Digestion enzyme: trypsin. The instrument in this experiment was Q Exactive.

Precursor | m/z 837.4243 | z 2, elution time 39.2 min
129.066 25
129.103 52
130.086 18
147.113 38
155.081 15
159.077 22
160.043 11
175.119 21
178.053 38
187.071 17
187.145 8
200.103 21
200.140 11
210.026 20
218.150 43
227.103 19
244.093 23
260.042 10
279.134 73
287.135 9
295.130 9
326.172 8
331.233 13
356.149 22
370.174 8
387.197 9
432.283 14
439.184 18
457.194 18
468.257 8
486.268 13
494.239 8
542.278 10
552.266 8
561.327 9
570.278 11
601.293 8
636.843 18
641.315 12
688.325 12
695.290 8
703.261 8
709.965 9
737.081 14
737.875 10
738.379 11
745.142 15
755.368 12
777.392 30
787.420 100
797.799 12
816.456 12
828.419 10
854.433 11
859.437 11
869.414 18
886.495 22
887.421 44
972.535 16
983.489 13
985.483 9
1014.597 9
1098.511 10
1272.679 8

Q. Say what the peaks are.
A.
y1 147.113
y2 218.150
y3 331.233
y4 432.283
y5 561.327
y7 787.420
y8 886.495
y13 1272.679
y13^2 636.843
y15^2 737.875
b2 129.066
b3 200.103
b4 287.135
b11 887.421
y1-H2O 129.103
y1-NH3 130.086
y2-H2O 200.140
b11-H2O 869.414
b17-H2O^2 755.368
p-H2O^2 828.419
VPE internal 326.172
PEET internal 457.194
PEETL internal 570.278
PEETLA internal 641.315
y15^2 M+1 738.379

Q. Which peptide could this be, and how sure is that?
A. GAASDGGGSKVPEETLAK, probability 99%

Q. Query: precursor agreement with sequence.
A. Calculated m/z 837.4207 implies an error of +4.3 ppm.